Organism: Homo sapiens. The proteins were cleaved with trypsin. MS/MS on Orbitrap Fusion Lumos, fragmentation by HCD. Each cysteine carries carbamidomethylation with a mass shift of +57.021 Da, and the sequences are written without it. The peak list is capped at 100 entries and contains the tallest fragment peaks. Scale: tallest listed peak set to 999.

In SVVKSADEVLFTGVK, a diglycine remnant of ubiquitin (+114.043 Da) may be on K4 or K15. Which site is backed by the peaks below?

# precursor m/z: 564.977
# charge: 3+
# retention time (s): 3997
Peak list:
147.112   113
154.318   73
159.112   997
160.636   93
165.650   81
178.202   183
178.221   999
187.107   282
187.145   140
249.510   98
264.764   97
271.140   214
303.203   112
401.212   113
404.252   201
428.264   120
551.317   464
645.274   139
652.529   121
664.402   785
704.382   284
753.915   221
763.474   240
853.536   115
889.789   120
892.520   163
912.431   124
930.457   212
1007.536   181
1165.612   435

Answer: K4 (SVVK[+114.0429]SADEVLFTGVK). Placement on K4 fits y5 at 551.317, y6 at 664.402 and y11 at 1165.612; placement on K15 does not.

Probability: 99%
Matched peaks: y1 147.11, a2 159.11, b2 187.11, y3 303.20, b7 2+ 401.21, y4 404.25, y5 551.32, y6 664.40, y12 2+ 704.38, y13 2+ 753.92, y7 763.47, y8 892.52, b8-H2O 912.43, b8 930.46, y9 1007.54, y11 1165.61